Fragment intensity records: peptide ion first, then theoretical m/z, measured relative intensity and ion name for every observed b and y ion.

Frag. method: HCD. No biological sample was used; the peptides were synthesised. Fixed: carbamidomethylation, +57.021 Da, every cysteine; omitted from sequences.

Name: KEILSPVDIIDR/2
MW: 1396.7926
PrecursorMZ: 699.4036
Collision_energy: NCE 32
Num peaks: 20
175.119 36 y1
258.145 24 b2
290.146 3 y2
371.229 35 b3
403.230 4 y3
414.235 5 y7^2
457.751 3 y8^2
484.313 19 b4
516.314 34 y4
571.345 19 b5
631.341 8 y5
730.409 4 y6
827.462 98 y7
882.493 5 b8
914.494 100 y8
995.577 2 b9
1027.578 66 y9
1140.662 52 y10
1223.688 3 b11
1269.705 32 y11

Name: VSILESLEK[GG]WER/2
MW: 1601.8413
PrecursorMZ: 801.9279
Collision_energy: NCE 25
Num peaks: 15
175.119 16 y1
300.192 27 b3
413.276 22 b4
490.241 18 y3
542.318 16 b5
652.336 41 y9^2
708.878 25 y10^2
732.379 21 y4
752.394 16 y11^2
861.421 45 y5
974.505 24 y6
1061.537 100 y7
1113.615 14 b9
1190.580 82 y8
1303.664 29 y9

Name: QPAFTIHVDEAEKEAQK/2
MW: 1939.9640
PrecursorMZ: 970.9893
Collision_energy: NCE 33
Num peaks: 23
147.113 14 y1
226.119 13 b2
275.171 30 y2
297.156 11 b3
346.208 57 y3
475.251 34 y4
603.346 37 y5
642.315 41 y11^2
732.389 21 y6
749.381 19 y13^2
803.426 23 y7
822.915 21 y14^2
833.907 24 b15^2
858.434 30 y15^2
897.936 16 b16^2
906.960 9 y16^2
932.468 24 y8
1047.495 49 y9
1146.564 40 y10
1283.623 100 y11
1338.632 16 b12
1396.707 20 y12
1497.754 14 y13

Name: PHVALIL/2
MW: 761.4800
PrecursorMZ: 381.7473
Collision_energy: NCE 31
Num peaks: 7
132.102 57 y1
235.119 100 b2
245.186 7 y2
334.187 34 b3
405.224 82 b4
518.309 69 b5
631.393 6 b6

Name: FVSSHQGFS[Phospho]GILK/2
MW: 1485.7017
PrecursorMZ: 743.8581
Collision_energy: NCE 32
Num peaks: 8
147.113 100 y1
247.144 32 b2
260.197 81 y2
373.281 11 y3
430.302 14 y4
558.267 26 b5
620.790 18 y11^2
890.416 17 b8

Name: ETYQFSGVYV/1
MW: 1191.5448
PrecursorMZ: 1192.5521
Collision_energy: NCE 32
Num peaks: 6
231.098 37 b2
281.150 76 y2
522.219 100 b4
669.288 58 b5
813.341 39 b7
912.410 26 b8

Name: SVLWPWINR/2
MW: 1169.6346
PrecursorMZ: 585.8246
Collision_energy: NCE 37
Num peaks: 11
175.119 11 y1
187.108 31 b2
289.162 3 y2
300.192 8 b3
343.193 8 y5^2
402.246 8 y3
486.271 3 b4
588.325 12 y4
685.378 100 y5
871.457 20 y6
984.541 16 y7

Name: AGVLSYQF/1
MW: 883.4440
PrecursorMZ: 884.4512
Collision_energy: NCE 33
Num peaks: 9
129.066 3 b2
166.086 6 y1
228.134 100 b3
294.145 46 y2
341.218 19 b4
428.250 23 b5
457.208 14 y3
591.314 9 b6
719.372 6 b7